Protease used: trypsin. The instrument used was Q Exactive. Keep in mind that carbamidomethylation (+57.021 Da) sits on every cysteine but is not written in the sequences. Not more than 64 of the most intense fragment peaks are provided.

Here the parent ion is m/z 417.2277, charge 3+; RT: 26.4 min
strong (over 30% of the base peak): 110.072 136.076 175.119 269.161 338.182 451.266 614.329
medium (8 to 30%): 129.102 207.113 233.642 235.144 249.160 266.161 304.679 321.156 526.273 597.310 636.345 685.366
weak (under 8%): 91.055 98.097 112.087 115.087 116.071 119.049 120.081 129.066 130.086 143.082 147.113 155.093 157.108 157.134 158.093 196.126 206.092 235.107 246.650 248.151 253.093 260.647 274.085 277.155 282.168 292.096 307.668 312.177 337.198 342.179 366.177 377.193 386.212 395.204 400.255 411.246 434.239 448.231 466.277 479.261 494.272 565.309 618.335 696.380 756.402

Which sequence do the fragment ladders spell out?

The neutral mass calculated from the precursor m/z 417.2277 and charge 3+ is 1248.661 Da.

For the y series, read from the C-terminus and start from water plus a proton (19.018):
y1 175.119: +156.101 = R
y2 338.182: +163.063 = Y
y3 451.266: +113.084 = L/I
y4 614.329: +163.063 = Y
y5 685.366: +71.037 = A
y6 756.402: +71.036 = A
Intact peptide (MH+) less the final y ion: 493.27 = residues left unassigned

The b ladder begins at 1.007 (a proton) and is read from the N-terminus:
b2 266.161: +265.154 = tentatively H + K, order unknown
b3 395.204: +129.043 = E
b4 494.272: +99.068 = V
b5 565.309: +71.037 = A
b6 636.345: +71.036 = A

Sequence with mass gaps: <265.154>EVAAYLYR. Any L could be I.

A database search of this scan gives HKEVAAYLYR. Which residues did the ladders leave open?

265.154: HK, 265.154 by calculation
Total: 1248.662 Da calculated, 1248.661 Da from the precursor.

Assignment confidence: 0.99
Annotation: 175.119 -> y_1, 338.182 -> y_2, 451.266 -> y_3, 614.329 -> y_4, 307.668 -> y_4 2+, 685.366 -> y_5, 756.402 -> y_6, 266.161 -> b_2, 395.204 -> b_3, 494.272 -> b_4, 565.309 -> b_5, 636.345 -> b_6, 157.108 -> y_1-H2O, 158.093 -> y_1-NH3, 321.156 -> y_2-NH3, 434.239 -> y_3-NH3, 248.151 -> b_2-H2O, 377.193 -> b_3-H2O, 618.335 -> b_6-H2O, 466.277 -> a_4, 115.087 -> AA-CO internal, 143.082 -> AA internal, 207.113 -> AY-CO internal, 235.107 -> AY internal, 249.160 -> YL-CO internal, 277.155 -> YL internal, 110.072 -> imm H, 112.087 -> imm R-NH3, 136.076 -> imm Y